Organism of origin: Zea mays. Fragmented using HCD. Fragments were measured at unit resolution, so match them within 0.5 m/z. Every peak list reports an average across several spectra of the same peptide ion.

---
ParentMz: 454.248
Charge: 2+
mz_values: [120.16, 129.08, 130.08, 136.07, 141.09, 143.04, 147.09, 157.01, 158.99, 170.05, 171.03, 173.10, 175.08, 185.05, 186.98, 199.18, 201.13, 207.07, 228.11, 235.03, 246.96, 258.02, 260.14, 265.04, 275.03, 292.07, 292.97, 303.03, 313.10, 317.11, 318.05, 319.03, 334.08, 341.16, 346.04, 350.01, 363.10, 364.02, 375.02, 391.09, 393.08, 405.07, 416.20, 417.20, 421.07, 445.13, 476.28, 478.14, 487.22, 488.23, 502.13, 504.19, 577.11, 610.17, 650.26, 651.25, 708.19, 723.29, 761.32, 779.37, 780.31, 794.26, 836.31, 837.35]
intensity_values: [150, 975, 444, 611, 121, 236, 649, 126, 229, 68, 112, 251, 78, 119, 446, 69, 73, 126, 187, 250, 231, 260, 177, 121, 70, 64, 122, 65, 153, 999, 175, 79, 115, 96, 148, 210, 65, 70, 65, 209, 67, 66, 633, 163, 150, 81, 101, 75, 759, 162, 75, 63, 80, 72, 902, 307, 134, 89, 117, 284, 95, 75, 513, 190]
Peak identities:
y1 147.09
y2 260.14
y3 317.11
y4 416.20
y5 487.22
y6 650.26
y7 779.37
y8 836.31
b2 129.08
b3 258.02
b4 421.07
b8 761.32
a4 393.08
p-18^2 445.13
Imm-Y 136.07
y4 13C 417.20
y5 13C 488.23
y6 13C 651.25
y7 13C 780.31
y8 13C 837.35
Candidates:
1. AGEYAVGIK [0.99]
Modifications: none; Theoretical neutral mass: 906.4811 Da; Share of listed intensity explained: 58%; Bond coverage: 8 of 8